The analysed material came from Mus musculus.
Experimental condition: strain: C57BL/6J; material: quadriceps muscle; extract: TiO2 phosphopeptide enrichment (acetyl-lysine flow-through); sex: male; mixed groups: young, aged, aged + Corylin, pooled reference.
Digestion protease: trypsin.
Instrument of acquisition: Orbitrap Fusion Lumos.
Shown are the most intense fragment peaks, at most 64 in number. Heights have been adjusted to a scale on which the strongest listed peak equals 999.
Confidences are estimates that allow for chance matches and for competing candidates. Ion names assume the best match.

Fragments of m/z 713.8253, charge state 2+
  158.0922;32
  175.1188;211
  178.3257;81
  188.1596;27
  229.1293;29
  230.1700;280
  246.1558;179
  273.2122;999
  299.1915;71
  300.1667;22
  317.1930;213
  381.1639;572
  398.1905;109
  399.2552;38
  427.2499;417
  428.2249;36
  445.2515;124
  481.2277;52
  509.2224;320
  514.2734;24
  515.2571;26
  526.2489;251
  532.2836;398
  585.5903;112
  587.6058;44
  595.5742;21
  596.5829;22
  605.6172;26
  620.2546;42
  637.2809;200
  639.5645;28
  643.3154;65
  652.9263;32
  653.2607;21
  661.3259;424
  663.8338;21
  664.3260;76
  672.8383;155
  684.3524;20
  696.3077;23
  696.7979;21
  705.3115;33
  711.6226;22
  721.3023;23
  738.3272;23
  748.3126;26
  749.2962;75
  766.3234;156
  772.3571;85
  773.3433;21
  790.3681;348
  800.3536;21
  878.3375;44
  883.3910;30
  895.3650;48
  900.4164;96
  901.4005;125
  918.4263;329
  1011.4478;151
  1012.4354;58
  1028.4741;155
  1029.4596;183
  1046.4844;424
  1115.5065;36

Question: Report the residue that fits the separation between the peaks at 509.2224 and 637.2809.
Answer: gap=128.0585; residue=glutamine (Q); residue mass=128.0586

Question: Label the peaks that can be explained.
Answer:
y1-17 158.09
y1 175.12
y2-17 229.13
tag ion 230.17
y2 246.16
y3-17 300.17
y3 317.19
b1 381.16
y4-17 428.22
y4 445.25
a2 481.23
b2 509.22
y5-18 514.27
y5-17 515.26
y5 532.28
b3-17 620.25
b3 637.28
y6-18 643.32
y6 661.33
precursor-17^2+ 705.31
a4 738.33
b4-18 748.31
b4-17 749.30
b4 766.32
y7-18 772.36
y7-17 773.34
y7 790.37
b5-17 878.34
b5 895.37
y8-18 900.42
y8-17 901.40
y8 918.43
y9-18 1028.47
y9-17 1029.46
y9 1046.48

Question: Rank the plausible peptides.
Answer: [+229.1629]-C[+47.9847]QQEESQAAR
Confidence: 90%

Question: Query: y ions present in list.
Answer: y1, y2, y3, y4, y5, y6, y7, y8 and y9.

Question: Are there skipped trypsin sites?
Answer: Count: 0.

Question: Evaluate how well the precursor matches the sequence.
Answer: Against the calculated m/z of 713.8251, the error is +0.2 ppm.

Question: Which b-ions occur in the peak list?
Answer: b1, b2, b3, b4 and b5.